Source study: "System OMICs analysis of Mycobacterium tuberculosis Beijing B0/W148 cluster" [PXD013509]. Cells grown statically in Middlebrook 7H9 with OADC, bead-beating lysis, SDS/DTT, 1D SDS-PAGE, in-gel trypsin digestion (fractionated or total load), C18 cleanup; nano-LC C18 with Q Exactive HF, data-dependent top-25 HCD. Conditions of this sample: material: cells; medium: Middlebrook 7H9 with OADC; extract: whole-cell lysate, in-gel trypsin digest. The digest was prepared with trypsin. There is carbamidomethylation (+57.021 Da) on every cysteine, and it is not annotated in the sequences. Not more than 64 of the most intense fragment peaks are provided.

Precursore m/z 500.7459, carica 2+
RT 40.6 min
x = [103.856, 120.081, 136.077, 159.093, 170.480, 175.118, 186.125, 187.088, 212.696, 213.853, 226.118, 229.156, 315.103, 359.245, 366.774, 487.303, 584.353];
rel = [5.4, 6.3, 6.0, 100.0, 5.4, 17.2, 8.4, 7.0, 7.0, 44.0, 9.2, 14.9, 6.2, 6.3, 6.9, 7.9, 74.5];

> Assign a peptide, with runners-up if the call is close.
DDWPQALR [99%]

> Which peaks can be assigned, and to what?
{"imm. W": 159.093, "y1": 175.118, "internal PQ": 226.118, "y3": 359.245, "y4": 487.303, "y5": 584.353}

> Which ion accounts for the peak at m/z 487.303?
The annotation at m/z 487.303 is y4, which stands for the last 4 residues (QALR), charge 1+.

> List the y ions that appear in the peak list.
y1, y3, y4 and y5.